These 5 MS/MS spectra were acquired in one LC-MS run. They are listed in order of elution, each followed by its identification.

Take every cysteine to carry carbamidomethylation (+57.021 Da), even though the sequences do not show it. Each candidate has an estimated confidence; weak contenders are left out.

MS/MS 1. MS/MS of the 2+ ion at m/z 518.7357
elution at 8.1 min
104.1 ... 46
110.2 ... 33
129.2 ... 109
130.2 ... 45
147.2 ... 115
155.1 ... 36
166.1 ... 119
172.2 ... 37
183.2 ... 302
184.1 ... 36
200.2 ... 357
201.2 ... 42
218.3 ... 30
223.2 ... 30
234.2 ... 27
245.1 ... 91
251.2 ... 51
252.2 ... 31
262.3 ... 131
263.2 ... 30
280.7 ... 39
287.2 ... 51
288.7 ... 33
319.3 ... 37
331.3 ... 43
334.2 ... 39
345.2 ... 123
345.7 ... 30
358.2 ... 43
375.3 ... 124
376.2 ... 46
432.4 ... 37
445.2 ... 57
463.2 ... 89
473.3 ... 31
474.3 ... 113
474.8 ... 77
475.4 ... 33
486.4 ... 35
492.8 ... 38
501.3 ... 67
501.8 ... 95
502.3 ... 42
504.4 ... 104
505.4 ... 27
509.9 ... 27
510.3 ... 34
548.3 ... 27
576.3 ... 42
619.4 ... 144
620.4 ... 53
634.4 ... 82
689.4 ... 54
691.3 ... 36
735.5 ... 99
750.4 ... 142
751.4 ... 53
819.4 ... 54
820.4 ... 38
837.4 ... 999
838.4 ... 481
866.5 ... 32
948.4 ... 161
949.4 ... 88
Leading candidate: AQSMDELDK (confidence 99%)
Modified residues: none | Formula: C41H69N11O18S | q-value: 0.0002 | Species: Nitrosopumilus maritimus
Identified fragments:
104.1 ... 46 imm(M)
110.2 ... 33 unassigned
129.2 ... 109 y1-H2O
130.2 ... 45 unassigned
147.2 ... 115 y1
155.1 ... 36 unassigned
166.1 ... 119 unassigned
172.2 ... 37 a2
183.2 ... 302 b2-NH3
184.1 ... 36 unassigned
200.2 ... 357 b2
201.2 ... 42 unassigned
218.3 ... 30 unassigned
223.2 ... 30 unassigned
234.2 ... 27 unassigned
245.1 ... 91 y2-NH3
251.2 ... 51 unassigned
252.2 ... 31 unassigned
262.3 ... 131 y2
263.2 ... 30 unassigned
280.7 ... 39 unassigned
287.2 ... 51 b3
288.7 ... 33 unassigned
319.3 ... 37 unassigned
331.3 ... 43 unassigned
334.2 ... 39 unassigned
345.2 ... 123 unassigned
345.7 ... 30 unassigned
358.2 ... 43 y3-NH3
375.3 ... 124 y3
376.2 ... 46 unassigned
432.4 ... 37 unassigned
445.2 ... 57 unassigned
463.2 ... 89 unassigned
473.3 ... 31 unassigned
474.3 ... 113 y8-H2O 2+
474.8 ... 77 unassigned
475.4 ... 33 unassigned
486.4 ... 35 y4-H2O
492.8 ... 38 unassigned
501.3 ... 67 unassigned
501.8 ... 95 unassigned
502.3 ... 42 unassigned
504.4 ... 104 y4
505.4 ... 27 unassigned
509.9 ... 27 precursor-H2O 2+
510.3 ... 34 unassigned
548.3 ... 27 unassigned
576.3 ... 42 unassigned
619.4 ... 144 y5
620.4 ... 53 y5 iso1
634.4 ... 82 unassigned
689.4 ... 54 unassigned
691.3 ... 36 unassigned
735.5 ... 99 unassigned
750.4 ... 142 y6
751.4 ... 53 y6 iso1
819.4 ... 54 y7-H2O
820.4 ... 38 unassigned
837.4 ... 999 y7
838.4 ... 481 y7 iso1
866.5 ... 32 unassigned
948.4 ... 161 y8-NH3
949.4 ... 88 y8-NH3 iso1

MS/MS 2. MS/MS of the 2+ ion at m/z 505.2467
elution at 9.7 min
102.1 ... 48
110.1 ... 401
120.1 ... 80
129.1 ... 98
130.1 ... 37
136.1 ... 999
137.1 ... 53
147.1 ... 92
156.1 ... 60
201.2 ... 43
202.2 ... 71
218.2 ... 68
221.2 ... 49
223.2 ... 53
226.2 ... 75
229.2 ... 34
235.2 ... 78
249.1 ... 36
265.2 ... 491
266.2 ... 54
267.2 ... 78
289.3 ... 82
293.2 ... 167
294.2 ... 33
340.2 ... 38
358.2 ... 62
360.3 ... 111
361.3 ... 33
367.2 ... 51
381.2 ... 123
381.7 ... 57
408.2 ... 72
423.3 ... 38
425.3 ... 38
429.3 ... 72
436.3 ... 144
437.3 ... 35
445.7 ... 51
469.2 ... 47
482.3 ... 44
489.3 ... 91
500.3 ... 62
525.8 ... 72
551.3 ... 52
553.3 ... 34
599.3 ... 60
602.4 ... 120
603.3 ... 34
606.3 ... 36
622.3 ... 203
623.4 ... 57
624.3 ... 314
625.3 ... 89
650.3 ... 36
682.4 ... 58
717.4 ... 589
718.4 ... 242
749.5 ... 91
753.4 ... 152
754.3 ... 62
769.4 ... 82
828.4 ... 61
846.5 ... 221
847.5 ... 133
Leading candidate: YEDLEAAAK (confidence 99%)
Modified residues: none | Formula: C44H68N10O17 | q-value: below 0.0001 | Species: Nitrosopumilus maritimus
Identified fragments:
102.1 ... 48 unassigned
110.1 ... 401 unassigned
120.1 ... 80 unassigned
129.1 ... 98 y1-H2O
130.1 ... 37 unassigned
136.1 ... 999 unassigned
137.1 ... 53 unassigned
147.1 ... 92 y1
156.1 ... 60 unassigned
201.2 ... 43 y2-NH3
202.2 ... 71 unassigned
218.2 ... 68 y2
221.2 ... 49 unassigned
223.2 ... 53 unassigned
226.2 ... 75 unassigned
229.2 ... 34 unassigned
235.2 ... 78 unassigned
249.1 ... 36 unassigned
265.2 ... 491 a2
266.2 ... 54 unassigned
267.2 ... 78 unassigned
289.3 ... 82 y3
293.2 ... 167 b2
294.2 ... 33 unassigned
340.2 ... 38 unassigned
358.2 ... 62 unassigned
360.3 ... 111 y4
361.3 ... 33 y4 iso1
367.2 ... 51 unassigned
381.2 ... 123 unassigned
381.7 ... 57 unassigned
408.2 ... 72 b3
423.3 ... 38 unassigned
425.3 ... 38 unassigned
429.3 ... 72 unassigned
436.3 ... 144 unassigned
437.3 ... 35 unassigned
445.7 ... 51 unassigned
469.2 ... 47 unassigned
482.3 ... 44 unassigned
489.3 ... 91 y5
500.3 ... 62 unassigned
525.8 ... 72 unassigned
551.3 ... 52 unassigned
553.3 ... 34 unassigned
599.3 ... 60 unassigned
602.4 ... 120 y6
603.3 ... 34 y6 iso1
606.3 ... 36 unassigned
622.3 ... 203 a5
623.4 ... 57 unassigned
624.3 ... 314 unassigned
625.3 ... 89 unassigned
650.3 ... 36 b5
682.4 ... 58 unassigned
717.4 ... 589 y7
718.4 ... 242 y7 iso1
749.5 ... 91 unassigned
753.4 ... 152 unassigned
754.3 ... 62 unassigned
769.4 ... 82 unassigned
828.4 ... 61 y8-H2O
846.5 ... 221 y8
847.5 ... 133 y8 iso1

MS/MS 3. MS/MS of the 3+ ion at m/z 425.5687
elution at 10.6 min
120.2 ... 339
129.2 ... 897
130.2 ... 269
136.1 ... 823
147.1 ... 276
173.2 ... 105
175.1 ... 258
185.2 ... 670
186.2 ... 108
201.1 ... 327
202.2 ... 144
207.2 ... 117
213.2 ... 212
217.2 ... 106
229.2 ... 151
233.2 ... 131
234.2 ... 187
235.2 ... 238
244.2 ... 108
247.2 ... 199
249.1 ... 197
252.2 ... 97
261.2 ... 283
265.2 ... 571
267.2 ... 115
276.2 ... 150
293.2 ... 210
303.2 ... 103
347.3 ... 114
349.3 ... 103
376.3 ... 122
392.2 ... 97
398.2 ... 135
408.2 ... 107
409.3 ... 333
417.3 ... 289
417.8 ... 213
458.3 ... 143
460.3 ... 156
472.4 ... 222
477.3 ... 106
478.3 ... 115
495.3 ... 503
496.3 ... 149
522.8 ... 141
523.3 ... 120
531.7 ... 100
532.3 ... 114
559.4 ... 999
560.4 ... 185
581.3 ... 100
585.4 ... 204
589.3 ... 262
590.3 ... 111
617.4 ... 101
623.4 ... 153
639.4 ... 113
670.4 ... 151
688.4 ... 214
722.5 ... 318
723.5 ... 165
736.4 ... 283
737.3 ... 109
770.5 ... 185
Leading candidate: LVEYFKPHNK (confidence 99%)
Modified residues: none | Formula: C61H91N15O15 | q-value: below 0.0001 | Species: Nitrosopumilus maritimus
Identified fragments:
120.2 ... 339 imm(F)
129.2 ... 897 y1-H2O
130.2 ... 269 unassigned
136.1 ... 823 imm(Y)
147.1 ... 276 y1
173.2 ... 105 unassigned
175.1 ... 258 unassigned
185.2 ... 670 a2
186.2 ... 108 unassigned
201.1 ... 327 unassigned
202.2 ... 144 unassigned
207.2 ... 117 unassigned
213.2 ... 212 b2
217.2 ... 106 unassigned
229.2 ... 151 unassigned
233.2 ... 131 unassigned
234.2 ... 187 unassigned
235.2 ... 238 unassigned
244.2 ... 108 unassigned
247.2 ... 199 unassigned
249.1 ... 197 unassigned
252.2 ... 97 unassigned
261.2 ... 283 y2
265.2 ... 571 unassigned
267.2 ... 115 unassigned
276.2 ... 150 unassigned
293.2 ... 210 unassigned
303.2 ... 103 unassigned
347.3 ... 114 unassigned
349.3 ... 103 unassigned
376.3 ... 122 unassigned
392.2 ... 97 unassigned
398.2 ... 135 y3
408.2 ... 107 unassigned
409.3 ... 333 unassigned
417.3 ... 289 unassigned
417.8 ... 213 unassigned
458.3 ... 143 unassigned
460.3 ... 156 unassigned
472.4 ... 222 unassigned
477.3 ... 106 y4-H2O or a4
478.3 ... 115 unassigned
495.3 ... 503 y4
496.3 ... 149 y4 iso1
522.8 ... 141 unassigned
523.3 ... 120 unassigned
531.7 ... 100 y8 2+
532.3 ... 114 unassigned
559.4 ... 999 unassigned
560.4 ... 185 unassigned
581.3 ... 100 y9 2+
585.4 ... 204 unassigned
589.3 ... 262 unassigned
590.3 ... 111 unassigned
617.4 ... 101 unassigned
623.4 ... 153 y5
639.4 ... 113 unassigned
670.4 ... 151 unassigned
688.4 ... 214 unassigned
722.5 ... 318 unassigned
723.5 ... 165 unassigned
736.4 ... 283 unassigned
737.3 ... 109 unassigned
770.5 ... 185 y6

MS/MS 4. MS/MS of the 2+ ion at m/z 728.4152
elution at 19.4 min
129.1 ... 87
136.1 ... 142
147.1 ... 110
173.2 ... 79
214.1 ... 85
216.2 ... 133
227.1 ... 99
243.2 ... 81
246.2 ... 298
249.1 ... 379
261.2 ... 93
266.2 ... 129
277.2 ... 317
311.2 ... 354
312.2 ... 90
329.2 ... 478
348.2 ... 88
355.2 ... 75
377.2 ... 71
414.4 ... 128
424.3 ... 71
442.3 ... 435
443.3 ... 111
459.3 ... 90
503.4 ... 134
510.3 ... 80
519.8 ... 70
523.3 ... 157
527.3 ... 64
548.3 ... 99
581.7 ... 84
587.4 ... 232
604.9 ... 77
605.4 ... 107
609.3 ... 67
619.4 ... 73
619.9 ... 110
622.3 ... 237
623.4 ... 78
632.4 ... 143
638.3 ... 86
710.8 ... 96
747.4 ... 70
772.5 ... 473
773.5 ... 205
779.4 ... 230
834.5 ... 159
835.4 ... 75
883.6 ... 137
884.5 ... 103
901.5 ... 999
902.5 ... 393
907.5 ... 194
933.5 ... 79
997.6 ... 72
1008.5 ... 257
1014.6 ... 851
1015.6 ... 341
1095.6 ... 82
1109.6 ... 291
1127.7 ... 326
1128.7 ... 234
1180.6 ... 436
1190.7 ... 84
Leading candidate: LSQLIEGQGANVVK (confidence 99%)
Modified residues: none | Formula: C63H110N18O21 | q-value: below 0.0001 | Species: Nitrosopumilus maritimus
Identified fragments:
129.1 ... 87 y1-H2O
136.1 ... 142 unassigned
147.1 ... 110 y1
173.2 ... 79 a2
214.1 ... 85 unassigned
216.2 ... 133 unassigned
227.1 ... 99 unassigned
243.2 ... 81 unassigned
246.2 ... 298 y2
249.1 ... 379 unassigned
261.2 ... 93 unassigned
266.2 ... 129 unassigned
277.2 ... 317 unassigned
311.2 ... 354 b3-H2O
312.2 ... 90 unassigned
329.2 ... 478 b3
348.2 ... 88 unassigned
355.2 ... 75 unassigned
377.2 ... 71 unassigned
414.4 ... 128 unassigned
424.3 ... 71 b4-H2O
442.3 ... 435 b4
443.3 ... 111 b4 iso1
459.3 ... 90 y4
503.4 ... 134 unassigned
510.3 ... 80 unassigned
519.8 ... 70 unassigned
523.3 ... 157 unassigned
527.3 ... 64 a5
548.3 ... 99 unassigned
581.7 ... 84 unassigned
587.4 ... 232 y6
604.9 ... 77 unassigned
605.4 ... 107 unassigned
609.3 ... 67 unassigned
619.4 ... 73 y12-H2O 2+
619.9 ... 110 unassigned
622.3 ... 237 unassigned
623.4 ... 78 unassigned
632.4 ... 143 unassigned
638.3 ... 86 unassigned
710.8 ... 96 unassigned
747.4 ... 70 unassigned
772.5 ... 473 y8
773.5 ... 205 y8 iso1
779.4 ... 230 unassigned
834.5 ... 159 unassigned
835.4 ... 75 unassigned
883.6 ... 137 unassigned
884.5 ... 103 unassigned
901.5 ... 999 y9
902.5 ... 393 y9 iso1
907.5 ... 194 unassigned
933.5 ... 79 unassigned
997.6 ... 72 unassigned
1008.5 ... 257 unassigned
1014.6 ... 851 y10
1015.6 ... 341 y10 iso1
1095.6 ... 82 unassigned
1109.6 ... 291 unassigned
1127.7 ... 326 y11
1128.7 ... 234 y11 iso1
1180.6 ... 436 unassigned
1190.7 ... 84 unassigned

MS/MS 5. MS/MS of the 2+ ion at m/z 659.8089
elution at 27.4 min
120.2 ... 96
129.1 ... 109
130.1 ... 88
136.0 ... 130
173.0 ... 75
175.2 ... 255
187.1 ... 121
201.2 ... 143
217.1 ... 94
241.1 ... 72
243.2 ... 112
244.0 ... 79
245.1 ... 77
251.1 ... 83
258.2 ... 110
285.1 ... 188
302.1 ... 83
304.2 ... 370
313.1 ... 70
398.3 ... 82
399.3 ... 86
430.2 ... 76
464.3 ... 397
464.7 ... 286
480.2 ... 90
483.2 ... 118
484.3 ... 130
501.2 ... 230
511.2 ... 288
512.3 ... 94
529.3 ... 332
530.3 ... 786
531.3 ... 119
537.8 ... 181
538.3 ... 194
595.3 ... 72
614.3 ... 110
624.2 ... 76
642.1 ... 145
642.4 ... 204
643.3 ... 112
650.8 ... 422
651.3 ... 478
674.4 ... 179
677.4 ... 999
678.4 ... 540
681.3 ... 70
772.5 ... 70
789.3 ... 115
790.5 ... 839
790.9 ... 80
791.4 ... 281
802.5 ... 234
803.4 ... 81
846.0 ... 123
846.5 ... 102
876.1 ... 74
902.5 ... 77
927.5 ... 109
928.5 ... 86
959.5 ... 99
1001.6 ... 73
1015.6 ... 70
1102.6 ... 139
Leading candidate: EDFHIFPEER (confidence 99%)
Modified residues: none | Formula: C60H83N15O19 | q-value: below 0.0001 | Species: Nitrosopumilus maritimus
Identified fragments:
120.2 ... 96 imm(F)
129.1 ... 109 unassigned
130.1 ... 88 unassigned
136.0 ... 130 unassigned
173.0 ... 75 unassigned
175.2 ... 255 y1
187.1 ... 121 unassigned
201.2 ... 143 unassigned
217.1 ... 94 a2
241.1 ... 72 unassigned
243.2 ... 112 unassigned
244.0 ... 79 unassigned
245.1 ... 77 b2
251.1 ... 83 unassigned
258.2 ... 110 unassigned
285.1 ... 188 unassigned
302.1 ... 83 unassigned
304.2 ... 370 y2
313.1 ... 70 unassigned
398.3 ... 82 unassigned
399.3 ... 86 unassigned
430.2 ... 76 unassigned
464.3 ... 397 y7 2+
464.7 ... 286 unassigned
480.2 ... 90 unassigned
483.2 ... 118 unassigned
484.3 ... 130 unassigned
501.2 ... 230 a4
511.2 ... 288 b4-H2O
512.3 ... 94 unassigned
529.3 ... 332 b4
530.3 ... 786 y4
531.3 ... 119 y4 iso1
537.8 ... 181 y8 2+
538.3 ... 194 unassigned
595.3 ... 72 y9 2+
614.3 ... 110 a5
624.2 ... 76 b5-H2O
642.1 ... 145 unassigned
642.4 ... 204 b5
643.3 ... 112 b5 iso1
650.8 ... 422 precursor-H2O 2+
651.3 ... 478 unassigned
674.4 ... 179 unassigned
677.4 ... 999 y5
678.4 ... 540 y5 iso1
681.3 ... 70 unassigned
772.5 ... 70 y6-H2O
789.3 ... 115 b6
790.5 ... 839 y6
790.9 ... 80 unassigned
791.4 ... 281 unassigned
802.5 ... 234 unassigned
803.4 ... 81 unassigned
846.0 ... 123 unassigned
846.5 ... 102 unassigned
876.1 ... 74 unassigned
902.5 ... 77 unassigned
927.5 ... 109 y7
928.5 ... 86 unassigned
959.5 ... 99 unassigned
1001.6 ... 73 unassigned
1015.6 ... 70 b8
1102.6 ... 139 unassigned

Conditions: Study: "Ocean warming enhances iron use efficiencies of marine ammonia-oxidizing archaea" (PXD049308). The biological source of the sample is Nitrosopumilus maritimus SCM1. Conditions of this sample: strain: SCM1; material: whole cells; medium: trace metal clean medium with 1 mM ammonia. Digestion: trypsin. Recorded on Orbitrap Fusion. MS2 resolution: low (0.5 m/z tolerance).